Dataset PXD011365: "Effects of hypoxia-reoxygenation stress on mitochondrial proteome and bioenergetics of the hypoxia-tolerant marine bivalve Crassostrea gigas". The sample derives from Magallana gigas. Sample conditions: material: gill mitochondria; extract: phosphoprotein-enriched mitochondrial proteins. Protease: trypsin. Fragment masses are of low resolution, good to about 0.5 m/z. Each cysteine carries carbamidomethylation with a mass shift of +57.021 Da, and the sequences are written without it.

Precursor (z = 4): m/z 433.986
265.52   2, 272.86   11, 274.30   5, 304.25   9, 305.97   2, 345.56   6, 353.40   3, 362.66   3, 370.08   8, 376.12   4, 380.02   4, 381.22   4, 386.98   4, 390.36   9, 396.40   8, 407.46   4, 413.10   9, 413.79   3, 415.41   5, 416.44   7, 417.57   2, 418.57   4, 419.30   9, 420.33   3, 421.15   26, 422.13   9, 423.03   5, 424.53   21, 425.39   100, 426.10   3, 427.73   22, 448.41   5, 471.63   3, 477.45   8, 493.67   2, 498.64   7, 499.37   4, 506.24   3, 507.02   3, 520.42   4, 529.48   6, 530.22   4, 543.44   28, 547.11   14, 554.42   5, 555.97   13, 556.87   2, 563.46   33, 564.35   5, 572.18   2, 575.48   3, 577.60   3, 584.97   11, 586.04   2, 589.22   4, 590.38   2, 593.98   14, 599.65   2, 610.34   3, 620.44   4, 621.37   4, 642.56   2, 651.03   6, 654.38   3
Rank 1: LDFSTSKDNPVIQLR (90%)
Theoretical neutral mass: 1731.9155 Da; Intensity explained: 11%; Backbone bonds with an ion: 4 of 14; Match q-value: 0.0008; Neutral mass: 1731.915 Da
Peak identities: b7^2 at 390.36, y3 at 416.44, y3 iso1 at 417.57, y11^3 at 424.53, y4 at 529.48, b11-18^2 at 593.98